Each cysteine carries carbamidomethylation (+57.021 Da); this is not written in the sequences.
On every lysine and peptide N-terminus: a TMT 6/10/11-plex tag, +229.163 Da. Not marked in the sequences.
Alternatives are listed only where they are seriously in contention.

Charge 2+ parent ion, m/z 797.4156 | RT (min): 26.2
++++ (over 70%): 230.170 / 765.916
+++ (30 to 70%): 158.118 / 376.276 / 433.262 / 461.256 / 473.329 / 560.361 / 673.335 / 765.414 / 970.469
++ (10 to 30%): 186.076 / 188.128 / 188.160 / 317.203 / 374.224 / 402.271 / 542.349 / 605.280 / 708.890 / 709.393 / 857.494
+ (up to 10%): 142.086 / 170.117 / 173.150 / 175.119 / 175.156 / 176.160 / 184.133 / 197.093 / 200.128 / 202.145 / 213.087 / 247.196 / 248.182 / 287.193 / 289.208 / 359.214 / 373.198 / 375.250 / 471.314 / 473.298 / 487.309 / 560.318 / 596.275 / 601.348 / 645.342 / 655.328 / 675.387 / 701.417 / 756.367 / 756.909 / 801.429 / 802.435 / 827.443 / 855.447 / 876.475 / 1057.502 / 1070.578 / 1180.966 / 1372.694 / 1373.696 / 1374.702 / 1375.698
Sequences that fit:
#1 SGSPDM[+15.9949]VDSPK - very high
Modified residues: oxidation on M6; Elemental formula: C61[13C]8H114N14[15N]2O24S; Monoisotopic mass: 1592.8122 Da; Backbone bonds with an ion: 8 of 10; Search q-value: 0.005; Source protein: Unconventional myosin-XVIIIa (Myo18a, A0A4Y5WWJ7); Protein positions: 209-219; Species: Mus musculus; Neutral mass: 1592.817 Da; Residues the ladder does not order: P4-D5, M6-V7
Peak identities: 376.276 y1 +K | 473.329 y2 +P | 560.361 y3 +S | 675.387 y4 +D | 317.203 b1 +S | 374.224 b2 +G | 461.256 b3 +S | 673.335 b5 +PD | 542.349 y3-H2O | 857.494 y6-CH4SO | 655.328 b5-H2O | 855.447 b7-CH4SO | 970.469 b8-CH4SO | 1057.502 b9-CH4SO | 289.208 a1 | 433.262 a3 | 645.342 a5 | 765.414 precursor-CH4SO++ | 230.170 whole tag | 765.916 precursor-CH4SO++ 13C

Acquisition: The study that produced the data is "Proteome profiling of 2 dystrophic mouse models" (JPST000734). The origin of the sample is Mus musculus. Sample conditions: strain: C57BL/6 background; material: tibialis anterior muscle; health: mixed: healthy and Duchenne muscular dystrophy models; time: 16 weeks of age; multiplexed genotypes: wild type, mdx, mdx52 (3 mice each); fraction: IEF fraction 28. Digest: trypsin. Spectra from Q Exactive, fragmentation method HCD.